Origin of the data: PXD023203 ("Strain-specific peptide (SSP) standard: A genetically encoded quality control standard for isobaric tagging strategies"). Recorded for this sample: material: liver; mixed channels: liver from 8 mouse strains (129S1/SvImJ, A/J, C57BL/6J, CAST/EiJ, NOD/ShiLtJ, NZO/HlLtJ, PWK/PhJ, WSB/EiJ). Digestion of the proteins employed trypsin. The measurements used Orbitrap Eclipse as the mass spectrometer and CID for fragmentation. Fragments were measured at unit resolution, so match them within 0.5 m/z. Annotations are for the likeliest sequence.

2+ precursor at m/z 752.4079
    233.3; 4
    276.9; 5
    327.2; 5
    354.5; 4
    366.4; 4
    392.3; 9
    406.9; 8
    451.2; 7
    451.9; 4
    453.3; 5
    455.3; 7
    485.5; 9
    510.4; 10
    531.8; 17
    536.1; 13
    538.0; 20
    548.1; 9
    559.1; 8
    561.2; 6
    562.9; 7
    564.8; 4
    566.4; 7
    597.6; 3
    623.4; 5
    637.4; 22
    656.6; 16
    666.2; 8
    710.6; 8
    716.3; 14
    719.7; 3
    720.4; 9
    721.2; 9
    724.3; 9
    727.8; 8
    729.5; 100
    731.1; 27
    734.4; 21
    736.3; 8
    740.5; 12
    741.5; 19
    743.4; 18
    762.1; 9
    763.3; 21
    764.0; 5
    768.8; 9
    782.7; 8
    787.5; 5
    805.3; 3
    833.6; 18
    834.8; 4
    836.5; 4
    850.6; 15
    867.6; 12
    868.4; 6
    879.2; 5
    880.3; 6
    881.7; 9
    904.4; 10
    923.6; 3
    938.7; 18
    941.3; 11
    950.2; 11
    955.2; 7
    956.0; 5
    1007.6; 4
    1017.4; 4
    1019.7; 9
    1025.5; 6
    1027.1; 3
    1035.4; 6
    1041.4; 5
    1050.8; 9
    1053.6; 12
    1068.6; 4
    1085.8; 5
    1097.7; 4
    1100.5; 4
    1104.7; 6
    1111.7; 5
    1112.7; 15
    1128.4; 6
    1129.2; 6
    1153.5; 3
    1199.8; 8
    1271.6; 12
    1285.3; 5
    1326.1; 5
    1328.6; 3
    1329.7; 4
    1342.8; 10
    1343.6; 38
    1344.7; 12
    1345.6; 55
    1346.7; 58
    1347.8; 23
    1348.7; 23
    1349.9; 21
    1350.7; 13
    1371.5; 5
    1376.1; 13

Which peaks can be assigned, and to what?
485.5 → y4
867.6 → y8
938.7 → y9
1112.7 → y11
392.3 → b1
566.4 → b3
637.4 → b4
734.4 → b5
833.6 → b6
1019.7 → b8
1329.7 → b11
850.6 → y8-NH3
1007.6 → y10-H2O
743.4 → p-H2O++
834.8 → b6 isotope
868.4 → y8 isotope

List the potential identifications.
[TMTpro]-SSSAPVAS[Formyl]PNVR
Posterior probability: 90%

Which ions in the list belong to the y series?
y4, y8, y9 and y11.

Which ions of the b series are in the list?
b1, b3, b4, b5, b6, b8 and b11.

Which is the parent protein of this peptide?
Pyruvate carboxylase, mitochondrial (Pc, Q05920), residues 19 to 30 (not unique: other genes encoding it, 1).

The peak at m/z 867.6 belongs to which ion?
m/z 867.6 is assigned as y8, that is, the last 8 residues (PVASPNVR), charge 1+.